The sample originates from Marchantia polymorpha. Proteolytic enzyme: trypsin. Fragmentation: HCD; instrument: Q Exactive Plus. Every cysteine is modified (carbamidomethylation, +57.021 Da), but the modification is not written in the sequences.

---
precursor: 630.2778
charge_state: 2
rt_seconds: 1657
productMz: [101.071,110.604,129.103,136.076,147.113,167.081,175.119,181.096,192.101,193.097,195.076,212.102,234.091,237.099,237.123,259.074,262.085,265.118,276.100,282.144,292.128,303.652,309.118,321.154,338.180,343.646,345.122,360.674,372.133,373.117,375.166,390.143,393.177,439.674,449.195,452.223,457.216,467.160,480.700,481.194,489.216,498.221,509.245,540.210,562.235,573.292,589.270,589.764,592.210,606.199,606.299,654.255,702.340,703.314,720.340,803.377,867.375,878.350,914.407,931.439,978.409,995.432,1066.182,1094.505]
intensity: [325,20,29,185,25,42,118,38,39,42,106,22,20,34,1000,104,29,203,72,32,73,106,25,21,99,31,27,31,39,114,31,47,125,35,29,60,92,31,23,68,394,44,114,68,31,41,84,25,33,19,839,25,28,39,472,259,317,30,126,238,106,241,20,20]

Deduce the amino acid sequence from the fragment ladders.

The precursor ion at m/z 630.2778 carries charge 2+, so its neutral mass is 1258.541 Da.

y series, reading in from the C-terminus, initial value water plus a proton (19.018):
y1 175.119: +156.101 = R
y2 338.180: +163.061 = Y
y3 452.223: +114.043 = N
y4 509.245: +57.022 = G
y5 606.299: +97.054 = P
y6 720.340: +114.041 = N
y7 867.375: +147.035 = M(+15.99)
y8 995.432: +128.057 = Q
From the final y ion to the whole peptide (MH+): 264.12 = a gap (could be T + Y, in either order)

Stepping through the b ions from the N-terminus, beginning from a proton (1.007):
b2 265.118: +264.111 = a gap (could be T + Y, in either order)
b3 393.177: +128.059 = Q
b4 540.210: +147.033 = M(+15.99)
b5 654.255: +114.045 = N

Together the steps give <gap 264.111>QM(+15.99)NPGNYR, with each open stretch written as its mass.

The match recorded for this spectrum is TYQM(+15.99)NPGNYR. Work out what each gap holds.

The gap of 264.111 is TY, calculated 264.111.
Its calculated mass is 1258.540 Da, and the precursor gives 1258.541.

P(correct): 99%
Labelled peaks: {"imm Q": 101.07, "imm Y": 136.08, "y(1)": 175.12, "internal NP": 212.10, "internal M(+15.99)N-CO": 234.09, "a(2)": 237.12, "internal M(+15.99)N": 262.09, "b(2)": 265.12, "internal QM(+15.99)": 276.10, "internal YQ": 292.13, "y(5)²⁺": 303.65, "y(2)-NH3": 321.15, "y(2)": 338.18, "y(6)²⁺": 360.67, "b(3)-H2O": 375.17, "internal QM(+15.99)N": 390.14, "b(3)": 393.18, "y(3)": 452.22, "y(8)²⁺": 498.22, "y(4)": 509.25, "b(4)": 540.21, "y(5)-NH3": 589.27, "y(5)": 606.30, "b(5)": 654.26, "y(6)-NH3": 703.31, "y(6)": 720.34, "y(7)-CH4SO": 803.38, "y(7)": 867.38, "y(8)-CH4SO": 931.44, "y(8)-NH3": 978.41, "y(8)": 995.43, "y(9)-CH4SO": 1094.51}